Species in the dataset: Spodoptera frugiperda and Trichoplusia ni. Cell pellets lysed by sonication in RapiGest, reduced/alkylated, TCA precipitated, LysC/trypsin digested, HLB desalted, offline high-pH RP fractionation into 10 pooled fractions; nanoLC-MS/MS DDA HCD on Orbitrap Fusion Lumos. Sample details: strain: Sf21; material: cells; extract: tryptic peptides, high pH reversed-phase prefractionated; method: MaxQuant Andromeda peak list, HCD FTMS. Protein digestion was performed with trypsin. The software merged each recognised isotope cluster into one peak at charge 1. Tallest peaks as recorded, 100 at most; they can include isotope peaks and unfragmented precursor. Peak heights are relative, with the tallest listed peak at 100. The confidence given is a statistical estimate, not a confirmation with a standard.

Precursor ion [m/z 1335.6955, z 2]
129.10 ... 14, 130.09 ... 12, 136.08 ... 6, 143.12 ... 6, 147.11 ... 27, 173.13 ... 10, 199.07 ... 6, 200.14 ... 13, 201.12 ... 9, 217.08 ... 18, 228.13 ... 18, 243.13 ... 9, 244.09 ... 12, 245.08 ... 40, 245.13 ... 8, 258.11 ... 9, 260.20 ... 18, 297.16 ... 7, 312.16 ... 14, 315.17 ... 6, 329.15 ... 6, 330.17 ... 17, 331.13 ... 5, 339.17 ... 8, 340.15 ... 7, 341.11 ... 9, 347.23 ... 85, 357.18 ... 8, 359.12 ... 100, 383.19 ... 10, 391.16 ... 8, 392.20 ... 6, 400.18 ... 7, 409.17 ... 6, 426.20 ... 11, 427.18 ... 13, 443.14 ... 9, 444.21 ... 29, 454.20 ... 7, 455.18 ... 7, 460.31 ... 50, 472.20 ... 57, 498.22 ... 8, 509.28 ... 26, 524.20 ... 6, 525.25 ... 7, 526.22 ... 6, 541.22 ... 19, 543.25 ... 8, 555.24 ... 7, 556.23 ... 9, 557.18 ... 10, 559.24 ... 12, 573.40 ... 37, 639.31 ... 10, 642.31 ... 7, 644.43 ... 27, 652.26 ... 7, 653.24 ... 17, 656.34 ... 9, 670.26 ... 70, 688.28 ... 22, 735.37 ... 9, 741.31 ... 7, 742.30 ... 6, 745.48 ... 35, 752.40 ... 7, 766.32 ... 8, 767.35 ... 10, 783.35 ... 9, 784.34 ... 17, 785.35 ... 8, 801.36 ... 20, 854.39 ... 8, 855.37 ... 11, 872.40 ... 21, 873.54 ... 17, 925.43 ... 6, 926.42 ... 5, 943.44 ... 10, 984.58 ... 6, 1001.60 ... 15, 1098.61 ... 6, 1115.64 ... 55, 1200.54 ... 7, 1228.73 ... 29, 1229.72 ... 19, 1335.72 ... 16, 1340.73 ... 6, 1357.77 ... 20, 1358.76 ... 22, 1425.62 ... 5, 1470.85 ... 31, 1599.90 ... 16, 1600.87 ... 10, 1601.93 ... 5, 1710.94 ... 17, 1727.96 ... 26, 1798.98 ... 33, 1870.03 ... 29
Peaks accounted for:
- y1, 147.11
- y2, 260.20
- y3, 347.23
- y4, 460.31
- y5, 573.40
- y6, 644.43
- y7, 745.48
- y8, 873.54
- y9, 1001.60
- y10, 1115.64
- y11, 1228.73
- y12, 1357.77
- y13, 1470.85
- y14, 1599.90
- y15, 1727.96
- y16, 1798.98
- y17, 1870.03
- b2, 245.08
- b3, 359.12
- b4, 472.20
- b5, 559.24
- b6, 688.28
- b7, 801.36
- b8, 872.40
- b9, 943.44
- b11, 1200.54
- y1-H2O, 129.10
- y1-NH3, 130.09
- y9-NH3, 984.58
- y10-NH3, 1098.61
- y12-NH3, 1340.73
- y15-NH3, 1710.94
- b3-H2O, 341.11
- b4-H2O, 454.20
- b4-NH3, 455.18
- b6-H2O, 670.26
- b7-H2O, 783.35
- b7-NH3, 784.34
- b8-H2O, 854.39
- b8-NH3, 855.37
- b9-H2O, 925.43
- b9-NH3, 926.42
- a2, 217.08
- a3, 331.13
- a4, 444.21
- internal LS-CO, 173.13
- internal NL-CO, 200.14
- internal LS, 201.12
- internal NL, 228.13
- internal EI, 243.13
- internal EN, 244.09
- internal QE, 258.11
- internal NLS-H2O, 297.16
- internal LSE-H2O, 312.16
- internal NLS, 315.17
- internal AQE, 329.15
- internal LSE, 330.17
- internal ENL-H2O, 339.17
- internal ENL, 357.18
- internal AAQE, 400.18
Candidate sequences:
- DENLSEIAAQELELNQQTALLSLK	99%
PTMs: none | Elemental formula: C114H192N30O43 | Cleavages seen: 22 of 23